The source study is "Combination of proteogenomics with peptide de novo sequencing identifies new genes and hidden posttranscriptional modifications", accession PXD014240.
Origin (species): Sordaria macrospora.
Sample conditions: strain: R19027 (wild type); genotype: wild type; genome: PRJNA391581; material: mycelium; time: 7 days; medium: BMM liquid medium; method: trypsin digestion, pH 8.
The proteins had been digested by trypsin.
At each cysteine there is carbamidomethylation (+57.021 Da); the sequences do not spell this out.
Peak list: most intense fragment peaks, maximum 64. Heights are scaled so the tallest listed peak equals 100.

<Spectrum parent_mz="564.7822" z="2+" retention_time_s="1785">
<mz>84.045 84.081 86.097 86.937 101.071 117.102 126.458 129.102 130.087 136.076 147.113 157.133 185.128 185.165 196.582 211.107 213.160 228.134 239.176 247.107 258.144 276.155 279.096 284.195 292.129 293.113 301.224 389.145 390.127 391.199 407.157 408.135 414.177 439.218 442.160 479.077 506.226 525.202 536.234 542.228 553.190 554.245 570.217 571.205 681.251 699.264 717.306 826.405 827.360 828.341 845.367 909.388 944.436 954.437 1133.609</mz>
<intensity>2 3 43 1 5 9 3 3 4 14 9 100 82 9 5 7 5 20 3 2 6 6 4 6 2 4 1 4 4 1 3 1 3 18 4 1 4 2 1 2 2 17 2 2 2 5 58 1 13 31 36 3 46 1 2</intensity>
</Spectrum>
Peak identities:
m/z 147.113: y1
m/z 276.155: y2
m/z 439.218: y3
m/z 554.245: y4
m/z 717.306: y5
m/z 845.367: y6
m/z 944.436: y7
m/z 185.128: b2
m/z 284.195: b3
m/z 129.102: y1-H2O
m/z 130.087: y1-NH3
m/z 258.144: y2-H2O
m/z 536.234: y4-H2O
m/z 827.360: y6-H2O
m/z 828.341: y6-NH3
m/z 414.177: y6-H2O(2+)
m/z 157.133: a2
m/z 185.165: internal LV-CO
m/z 213.160: internal LV
m/z 228.134: internal VQ
m/z 279.096: internal YD
m/z 292.129: internal QY
m/z 293.113: internal YE
m/z 391.199: internal VQY
m/z 407.157: internal QYD
m/z 442.160: internal YDY
m/z 506.226: internal VQYD
m/z 570.217: internal QYDY
m/z 571.205: internal YDYE
m/z 84.045: Imm-E-H2O
m/z 84.081: Imm-K-NH3
m/z 86.097: Imm-L/I
m/z 101.071: Imm-Q
m/z 136.076: Imm-Y
Likeliest peptide: ALVQYDYEK [0.99]
Modifications: none
Chemical formula: C52H77N11O17
Error: -0.0 ppm
Share of listed intensity explained: 90%
Bonds covered: 7 of 8
Measured neutral mass: 1127.550 Da